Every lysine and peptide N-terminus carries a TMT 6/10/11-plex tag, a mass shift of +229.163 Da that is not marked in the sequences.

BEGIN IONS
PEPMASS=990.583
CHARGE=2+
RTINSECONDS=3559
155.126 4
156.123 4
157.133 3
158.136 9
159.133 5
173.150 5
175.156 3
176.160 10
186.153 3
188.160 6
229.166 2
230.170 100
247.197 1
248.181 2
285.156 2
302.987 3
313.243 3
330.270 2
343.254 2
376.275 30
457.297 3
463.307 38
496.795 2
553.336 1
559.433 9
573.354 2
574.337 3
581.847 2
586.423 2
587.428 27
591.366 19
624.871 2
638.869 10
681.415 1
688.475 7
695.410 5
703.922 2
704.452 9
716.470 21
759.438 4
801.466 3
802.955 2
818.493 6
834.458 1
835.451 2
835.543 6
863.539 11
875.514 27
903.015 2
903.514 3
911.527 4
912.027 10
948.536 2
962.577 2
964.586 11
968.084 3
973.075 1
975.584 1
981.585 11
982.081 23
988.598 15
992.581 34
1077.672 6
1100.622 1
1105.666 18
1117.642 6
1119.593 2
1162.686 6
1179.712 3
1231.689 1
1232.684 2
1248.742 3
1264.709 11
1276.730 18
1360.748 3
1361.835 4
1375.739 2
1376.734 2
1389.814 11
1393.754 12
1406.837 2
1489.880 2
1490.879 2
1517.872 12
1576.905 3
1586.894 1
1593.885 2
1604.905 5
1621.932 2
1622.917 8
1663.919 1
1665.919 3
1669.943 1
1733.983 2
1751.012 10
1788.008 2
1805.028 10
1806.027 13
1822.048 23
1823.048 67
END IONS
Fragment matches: 376.275 = y1, 463.307 = y2, 591.366 = y3, 704.452 = y4, 818.493 = y5, 875.514 = y6, 988.598 = y7, 1117.642 = y8, 1264.709 = y9, 1393.754 = y10, 587.428 = b1, 716.470 = b2, 863.539 = b3, 992.581 = b4, 1105.666 = b5, 553.336 = b5++, 1162.686 = b6, 581.847 = b6++, 1276.730 = b7, 638.869 = b7++, 1389.814 = b8, 695.410 = b8++, 1517.872 = b9, 759.438 = b9++, 1604.905 = b10, 802.955 = b10++, 573.354 = y3-H2O, 574.337 = y3-NH3, 801.466 = y5-NH3, 1100.622 = y8-NH3, 1375.739 = y10-H2O, 1376.734 = y10-NH3, 1586.894 = b10-H2O, 559.433 = a1, 688.475 = a2, 835.543 = a3, 964.586 = a4, 1077.672 = a5, 1248.742 = a7, 1489.880 = a9, 1576.905 = a10, 981.585 = p-H2O++, 982.081 = p-NH3++, 285.156 = internal IGN, 230.170 = cleaved tag, 1490.879 = a9 iso1
ID: KEFEIGNLQSK, probability 99%
Bonds covered: 10 of 10
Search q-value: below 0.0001
Neutral mass: 1979.151 Da
Stretches of unproven order: none

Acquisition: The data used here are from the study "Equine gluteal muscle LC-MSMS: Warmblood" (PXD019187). The sample analysed here came from Equus caballus. Sample conditions: strain: Warmblood; material: gluteus medius muscle; mixed groups: myofibrillar myopathy and control horses in one TMT10 set; extract: RIPA buffer protein extract, tryptic peptides. Proteins were subjected to digestion with trypsin. The experiment used Q Exactive HF as its mass spectrometer.